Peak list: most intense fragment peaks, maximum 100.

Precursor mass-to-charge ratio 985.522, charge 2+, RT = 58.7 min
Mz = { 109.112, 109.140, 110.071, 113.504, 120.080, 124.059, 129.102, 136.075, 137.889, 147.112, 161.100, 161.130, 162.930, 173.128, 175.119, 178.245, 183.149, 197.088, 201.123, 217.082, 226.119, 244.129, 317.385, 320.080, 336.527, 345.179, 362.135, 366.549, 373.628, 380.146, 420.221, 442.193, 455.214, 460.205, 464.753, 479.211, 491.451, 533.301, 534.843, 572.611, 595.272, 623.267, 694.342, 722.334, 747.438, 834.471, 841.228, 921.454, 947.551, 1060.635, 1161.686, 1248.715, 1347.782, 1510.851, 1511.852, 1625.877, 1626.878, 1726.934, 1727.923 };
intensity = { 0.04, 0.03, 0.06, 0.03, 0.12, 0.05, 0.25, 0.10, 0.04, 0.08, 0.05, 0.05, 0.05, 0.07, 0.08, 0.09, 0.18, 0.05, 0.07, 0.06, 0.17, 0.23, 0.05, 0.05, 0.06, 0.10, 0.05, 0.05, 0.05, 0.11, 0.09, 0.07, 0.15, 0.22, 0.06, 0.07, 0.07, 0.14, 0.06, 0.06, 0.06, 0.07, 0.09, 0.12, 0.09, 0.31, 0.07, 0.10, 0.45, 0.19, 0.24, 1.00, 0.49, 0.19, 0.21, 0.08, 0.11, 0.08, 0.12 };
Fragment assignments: 175.119 is y(1) +R; 420.221 is y(4) +STG; 533.301 is y(5) +I; 747.438 is y(7) +TI; 834.471 is y(8) +S; 947.551 is y(9) +I; 1060.635 is y(10) +I; 1161.686 is y(11) +T; 1248.715 is y(12) +S; 1347.782 is y(13) +V; 1510.851 is y(14) +Y; 1625.877 is y(15) +D; 1726.934 is y(16) +T; 244.129 is b(2) +DK; 345.179 is b(3) +T; 460.205 is b(4) +D; 623.267 is b(5) +Y; 722.334 is b(6) +V; 226.119 is b(2)-18; 442.193 is b(4)-18; 595.272 is a(5); 694.342 is a(6); 173.128 is int(IS-28); 201.123 is int(IS); 217.082 is int(TD); 362.135 is int(TDY-18); 380.146 is int(TDY); 479.211 is int(TDYV); 136.075 is immonium Y; 1511.852 is y(14) M+1; 1626.878 is y(15) M+1
Best candidate: DKTDYVSTIISTIISTGR [99%]
PTMs: none
Explained intensity: 72%
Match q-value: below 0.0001
Protein: Fructose-1,6-bisphosphatase class 3 (fbp, A0A2D3L4N5)
Residues: 162-179
Organism: Prevotella intermedia
Neutral mass: 1969.029 Da

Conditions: The sample was taken from Prevotella intermedia ATCC 25611 = DSM 20706. Recorded for this sample: strain: ATCC 25611; medium: brain-heart infusion and tryptic soy broth with hemin, vitamin K and cysteine; time: 24 h growth. The proteins underwent trypsin digestion. Analysis was carried out on Orbitrap Fusion Lumos.